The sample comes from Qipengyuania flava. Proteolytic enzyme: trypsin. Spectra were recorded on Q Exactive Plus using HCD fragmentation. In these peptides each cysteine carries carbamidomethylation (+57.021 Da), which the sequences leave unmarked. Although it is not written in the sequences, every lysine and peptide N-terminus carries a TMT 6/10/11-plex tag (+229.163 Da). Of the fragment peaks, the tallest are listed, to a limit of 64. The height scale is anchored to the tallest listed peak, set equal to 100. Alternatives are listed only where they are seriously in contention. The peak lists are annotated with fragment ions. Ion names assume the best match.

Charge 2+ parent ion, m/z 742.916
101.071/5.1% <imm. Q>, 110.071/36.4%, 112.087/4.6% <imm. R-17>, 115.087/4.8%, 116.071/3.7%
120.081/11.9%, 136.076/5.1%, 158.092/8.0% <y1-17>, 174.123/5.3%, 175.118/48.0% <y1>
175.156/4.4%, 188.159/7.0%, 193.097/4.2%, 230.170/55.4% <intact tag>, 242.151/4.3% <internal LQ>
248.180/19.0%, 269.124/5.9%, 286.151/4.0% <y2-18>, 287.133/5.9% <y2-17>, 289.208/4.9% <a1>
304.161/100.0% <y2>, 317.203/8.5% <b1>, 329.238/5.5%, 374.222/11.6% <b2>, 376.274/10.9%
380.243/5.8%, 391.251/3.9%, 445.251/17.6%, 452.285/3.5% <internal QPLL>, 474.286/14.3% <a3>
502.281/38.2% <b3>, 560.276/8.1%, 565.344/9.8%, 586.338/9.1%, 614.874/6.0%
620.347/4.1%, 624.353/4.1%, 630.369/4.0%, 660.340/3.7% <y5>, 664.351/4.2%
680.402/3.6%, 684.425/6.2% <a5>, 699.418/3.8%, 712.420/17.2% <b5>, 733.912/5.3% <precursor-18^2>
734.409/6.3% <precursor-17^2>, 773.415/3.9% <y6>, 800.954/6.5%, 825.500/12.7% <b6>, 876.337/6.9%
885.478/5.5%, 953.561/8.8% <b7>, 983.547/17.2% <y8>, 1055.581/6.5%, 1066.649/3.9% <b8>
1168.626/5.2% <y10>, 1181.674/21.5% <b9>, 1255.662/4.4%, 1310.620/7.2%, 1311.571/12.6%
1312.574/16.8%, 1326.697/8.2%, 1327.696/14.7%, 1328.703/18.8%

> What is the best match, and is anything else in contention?
SGQPLLQLDER
Est. probability: 99%

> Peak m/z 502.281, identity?
For m/z 502.281, the assignment is b3: the first 3 residues (SGQ), charge 1+.

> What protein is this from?
Hemolysin D (EKJ_26300, A0A3T1CLI4), residues 88 to 98; it is shared, with other genes numbering 1.

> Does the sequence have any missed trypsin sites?
The peptide contains none.

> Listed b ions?
b1, b2, b3, b5, b6, b7, b8 and b9.